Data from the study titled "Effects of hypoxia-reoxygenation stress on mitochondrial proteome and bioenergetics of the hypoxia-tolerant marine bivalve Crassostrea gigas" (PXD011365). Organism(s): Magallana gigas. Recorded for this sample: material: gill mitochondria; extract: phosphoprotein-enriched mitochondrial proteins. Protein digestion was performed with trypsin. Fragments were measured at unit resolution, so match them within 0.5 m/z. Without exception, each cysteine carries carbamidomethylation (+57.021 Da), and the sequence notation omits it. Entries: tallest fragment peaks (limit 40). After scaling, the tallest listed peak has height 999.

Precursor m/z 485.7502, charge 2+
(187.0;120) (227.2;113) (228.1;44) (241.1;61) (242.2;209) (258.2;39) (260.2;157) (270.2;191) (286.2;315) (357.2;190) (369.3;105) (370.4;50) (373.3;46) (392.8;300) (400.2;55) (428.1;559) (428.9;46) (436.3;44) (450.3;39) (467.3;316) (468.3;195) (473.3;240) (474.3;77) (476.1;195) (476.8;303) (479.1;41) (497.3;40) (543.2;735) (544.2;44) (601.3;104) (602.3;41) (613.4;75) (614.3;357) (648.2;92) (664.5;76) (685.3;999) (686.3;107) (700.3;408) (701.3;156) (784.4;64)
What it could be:
1. DAVAAPAAER (strong)
PTMs: none; Elemental formula: C40H67N13O15; Precursor error: -2.2 ppm; Share of listed intensity explained: 58%; Cleavages seen: 4 of 9; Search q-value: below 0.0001; Source protein: Reticulon-like protein (A0A8W8I7Z2); Residues: 137-146; Residues whose order the peaks leave open: D1-A2, P6-R10
Labelled peaks:
* 685.3 = y7
* 543.2 = y5
* 428.1 = b5 or y9(2+)
* 614.3 = y6
* 286.2 = b3
* 476.8 = prec-18(2+)
* 392.8 = y8(2+)
* 357.2 = b4
* 187.0 = b2
* 686.3 = y7+i
* 784.4 = y8
* 400.2 = a5
* 544.2 = y5+i
* 497.3 = a6
* 258.2 = a3